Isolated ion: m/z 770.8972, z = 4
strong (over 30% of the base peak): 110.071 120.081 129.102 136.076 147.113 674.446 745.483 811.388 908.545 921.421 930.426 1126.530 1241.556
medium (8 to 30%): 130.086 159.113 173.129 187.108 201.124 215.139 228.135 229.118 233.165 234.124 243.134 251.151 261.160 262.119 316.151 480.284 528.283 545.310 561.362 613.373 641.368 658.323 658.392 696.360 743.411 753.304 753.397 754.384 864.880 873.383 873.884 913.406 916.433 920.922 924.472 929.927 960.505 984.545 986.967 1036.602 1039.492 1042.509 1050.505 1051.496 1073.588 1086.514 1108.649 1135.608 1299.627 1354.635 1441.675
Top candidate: no reliable match

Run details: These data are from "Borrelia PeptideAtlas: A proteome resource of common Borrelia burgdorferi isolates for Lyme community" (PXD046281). Sample: Borreliella burgdorferi. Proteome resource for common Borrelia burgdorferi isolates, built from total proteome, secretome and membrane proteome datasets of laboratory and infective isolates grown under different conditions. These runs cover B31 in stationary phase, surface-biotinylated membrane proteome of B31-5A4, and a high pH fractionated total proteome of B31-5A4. Cultured spirochetes; membrane proteins enriched by surface biotinylation, total proteome fractionated by high pH reversed-phase chromatography; tryptic digests analysed by LC-MS/MS (Q Exactive and other instruments). Conditions of this sample: run type: fraction series; strain: B31-5A4; extract: total proteome, high pH reversed-phase fractionation; fraction: fraction 12.